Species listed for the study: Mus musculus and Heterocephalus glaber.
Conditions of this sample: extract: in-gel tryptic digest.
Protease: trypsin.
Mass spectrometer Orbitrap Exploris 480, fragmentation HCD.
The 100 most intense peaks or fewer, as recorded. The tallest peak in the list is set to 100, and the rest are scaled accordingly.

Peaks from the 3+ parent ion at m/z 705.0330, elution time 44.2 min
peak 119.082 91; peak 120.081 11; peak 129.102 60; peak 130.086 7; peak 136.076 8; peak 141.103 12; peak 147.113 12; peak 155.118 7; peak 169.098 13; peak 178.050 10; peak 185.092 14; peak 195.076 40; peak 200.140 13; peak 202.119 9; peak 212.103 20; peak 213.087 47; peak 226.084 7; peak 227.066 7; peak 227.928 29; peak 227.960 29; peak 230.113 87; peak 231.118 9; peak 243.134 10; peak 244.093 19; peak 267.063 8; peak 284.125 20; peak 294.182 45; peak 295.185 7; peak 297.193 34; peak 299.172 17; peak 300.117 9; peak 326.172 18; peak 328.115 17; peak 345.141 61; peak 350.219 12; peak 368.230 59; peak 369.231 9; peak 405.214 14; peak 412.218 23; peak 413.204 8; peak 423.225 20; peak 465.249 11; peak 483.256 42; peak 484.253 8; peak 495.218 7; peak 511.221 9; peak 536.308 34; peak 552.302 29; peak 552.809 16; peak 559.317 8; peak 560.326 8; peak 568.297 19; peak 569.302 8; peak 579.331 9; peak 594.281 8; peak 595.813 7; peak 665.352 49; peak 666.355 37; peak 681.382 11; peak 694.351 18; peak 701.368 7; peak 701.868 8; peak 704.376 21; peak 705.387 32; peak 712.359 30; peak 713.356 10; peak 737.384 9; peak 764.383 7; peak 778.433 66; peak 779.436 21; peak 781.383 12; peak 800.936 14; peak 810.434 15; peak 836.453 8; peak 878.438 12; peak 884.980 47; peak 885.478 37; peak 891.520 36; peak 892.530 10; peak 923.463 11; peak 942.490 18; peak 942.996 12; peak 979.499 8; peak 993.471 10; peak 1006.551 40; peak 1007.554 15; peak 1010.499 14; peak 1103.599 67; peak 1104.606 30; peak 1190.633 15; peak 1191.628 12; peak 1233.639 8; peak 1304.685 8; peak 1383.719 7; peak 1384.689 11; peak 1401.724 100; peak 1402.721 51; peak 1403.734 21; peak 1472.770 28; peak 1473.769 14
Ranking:
1. TQDPAKAPNSPDILEIEFK - 0.99
Precursor mass error: +1.5 ppm | Share of listed intensity explained: 78% | Cleavages seen: 17 of 18
Annotation:
mz,ion
120.081,imm. F
129.102,y1-18
130.086,y1-17
141.103,int(PA-28)
147.113,y1
169.098,int(PA)
185.092,int(SP)
200.140,int(AK)
202.119,a2
212.103,b2-18
213.087,b2-17
230.113,b2
231.118,b2 iso1
243.134,int(LE)
244.093,int(QD)
284.125,int(DPA)
294.182,y2
295.185,y2 iso1
297.193,int(PAK)
300.117,int(SPD)
326.172,int(PDI)
328.115,b3-17
345.141,b3
368.230,int(PAKA)
369.231,int(PAKA) iso1
405.214,b8(2+)
412.218,int(DPAK)
413.204,int(SPDI)
423.225,y3
495.218,b5-18
536.308,y4
552.302,y9(2+)
552.809,y9(2+) iso1
568.297,int(PDILE)
569.302,int(PDILE) iso1
595.813,y10(2+)
665.352,y5
666.355,y5 iso1
681.382,int(PDILEI)
694.351,b7-18
701.368,y12(2+)
701.868,y12(2+) iso1
712.359,b7
713.356,b7 iso1
778.433,y6
779.436,y6 iso1
800.936,y14(2+)
836.453,y15(2+)
884.980,y16(2+)
885.478,y16(2+) iso1
891.520,y7
892.530,y7 iso1
923.463,b9
942.490,y17(2+)
942.996,y17(2+) iso1
993.471,b10-17
1006.551,y8
1007.554,y8 iso1
1010.499,b10
1103.599,y9
1104.606,y9 iso1
1190.633,y10
1191.628,y10 iso1
1304.685,y11
1383.719,y12-18
1384.689,y12-17
1401.724,y12
1402.721,y12 iso1
1403.734,y12 iso2
1472.770,y13
1473.769,y13 iso1